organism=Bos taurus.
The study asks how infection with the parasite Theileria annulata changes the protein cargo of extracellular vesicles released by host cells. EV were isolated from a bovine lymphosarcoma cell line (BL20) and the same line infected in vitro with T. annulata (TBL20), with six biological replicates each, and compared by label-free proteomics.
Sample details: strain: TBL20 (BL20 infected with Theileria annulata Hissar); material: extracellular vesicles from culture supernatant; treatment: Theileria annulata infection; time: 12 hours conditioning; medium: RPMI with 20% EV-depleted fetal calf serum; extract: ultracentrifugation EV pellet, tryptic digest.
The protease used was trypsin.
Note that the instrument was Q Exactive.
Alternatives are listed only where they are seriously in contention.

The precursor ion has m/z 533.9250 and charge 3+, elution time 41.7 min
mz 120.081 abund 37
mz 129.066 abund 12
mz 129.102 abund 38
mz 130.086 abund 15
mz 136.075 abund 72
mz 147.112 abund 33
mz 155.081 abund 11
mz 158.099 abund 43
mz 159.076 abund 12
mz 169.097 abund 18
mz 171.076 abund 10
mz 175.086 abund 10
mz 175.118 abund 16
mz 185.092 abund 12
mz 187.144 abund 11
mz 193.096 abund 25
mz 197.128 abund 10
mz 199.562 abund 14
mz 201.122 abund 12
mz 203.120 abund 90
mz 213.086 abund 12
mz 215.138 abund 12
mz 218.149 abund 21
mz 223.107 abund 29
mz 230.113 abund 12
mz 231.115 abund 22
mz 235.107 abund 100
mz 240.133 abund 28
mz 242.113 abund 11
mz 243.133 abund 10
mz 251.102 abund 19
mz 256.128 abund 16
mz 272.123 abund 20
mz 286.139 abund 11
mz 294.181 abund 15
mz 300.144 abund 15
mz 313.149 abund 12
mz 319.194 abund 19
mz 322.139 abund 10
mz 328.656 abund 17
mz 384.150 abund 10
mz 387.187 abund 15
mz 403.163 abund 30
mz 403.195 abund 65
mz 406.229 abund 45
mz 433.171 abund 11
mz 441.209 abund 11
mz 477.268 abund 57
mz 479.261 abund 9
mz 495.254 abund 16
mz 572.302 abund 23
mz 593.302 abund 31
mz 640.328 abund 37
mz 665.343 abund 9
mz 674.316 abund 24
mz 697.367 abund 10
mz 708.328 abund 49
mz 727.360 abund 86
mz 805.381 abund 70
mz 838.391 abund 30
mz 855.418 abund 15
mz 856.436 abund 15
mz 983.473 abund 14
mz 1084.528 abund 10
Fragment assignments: {"129.10": "y1-H2O", "130.09": "y1-NH3", "136.08": "imm Y", "147.11": "y1", "201.12": "y2-NH3", "203.12": "a2", "218.15": "y2", "230.11": "int. TGA", "231.12": "b2", "272.12": "int. VGD", "286.14": "int. GDI", "319.19": "y3", "322.14": "int. SYA", "387.19": "int. GDIT", "403.16": "b4", "406.23": "y4", "477.27": "y5", "640.33": "y6", "674.32": "b7", "727.36": "y7", "838.39": "y8-NH3", "855.42": "y8", "983.47": "y10", "1084.53": "y11"}
Leading candidate: MVGDITGAQSYASTAK (0.99)
Calculated monoisotopic mass: 1598.7610 Da
Backbone bonds with an ion: 13 of 15
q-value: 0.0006
Measured neutral mass: 1598.753 Da